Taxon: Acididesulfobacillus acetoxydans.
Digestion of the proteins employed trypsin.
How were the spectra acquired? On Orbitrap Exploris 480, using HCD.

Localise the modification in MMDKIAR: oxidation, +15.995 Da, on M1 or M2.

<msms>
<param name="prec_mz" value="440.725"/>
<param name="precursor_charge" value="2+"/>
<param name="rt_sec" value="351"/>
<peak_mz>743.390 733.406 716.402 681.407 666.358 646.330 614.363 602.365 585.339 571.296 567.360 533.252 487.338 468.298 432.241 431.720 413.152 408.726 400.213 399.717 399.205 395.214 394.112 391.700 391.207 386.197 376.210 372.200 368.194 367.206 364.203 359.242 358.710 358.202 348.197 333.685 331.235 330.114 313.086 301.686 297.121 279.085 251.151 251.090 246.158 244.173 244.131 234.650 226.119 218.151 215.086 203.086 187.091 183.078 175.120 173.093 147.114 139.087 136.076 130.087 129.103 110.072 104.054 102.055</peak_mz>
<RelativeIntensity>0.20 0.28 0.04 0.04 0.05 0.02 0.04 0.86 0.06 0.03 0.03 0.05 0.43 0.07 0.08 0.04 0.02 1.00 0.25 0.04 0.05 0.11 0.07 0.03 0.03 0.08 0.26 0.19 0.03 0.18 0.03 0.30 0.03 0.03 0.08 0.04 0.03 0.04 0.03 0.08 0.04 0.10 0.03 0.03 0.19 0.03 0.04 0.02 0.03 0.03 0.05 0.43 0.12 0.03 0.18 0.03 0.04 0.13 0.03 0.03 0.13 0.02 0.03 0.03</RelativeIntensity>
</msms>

The modification is located at M1, i.e. M[Oxidation]MDKIAR. The site that agrees with y6++ at 367.206 and y6 at 733.406 is M1 and not M2.

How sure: 99%
Ion assignments:
- Imm-M, 104.054
- y1, 175.120
- b2-CH4SO, 215.086
- int DK, 244.131
- y4++, 244.173
- y2, 246.158
- a2, 251.090
- b2, 279.085
- y5++, 301.686
- b3-CH4SO, 330.114
- y6-H2O++, 358.202
- y3, 359.242
- y6++, 367.206
- b3, 394.112
- parent-CH4SO++, 408.726
- parent-H2O++, 431.720
- y4, 487.338
- b5-CH4SO, 571.296
- y5-NH3, 585.339
- y5, 602.365
- y6, 733.406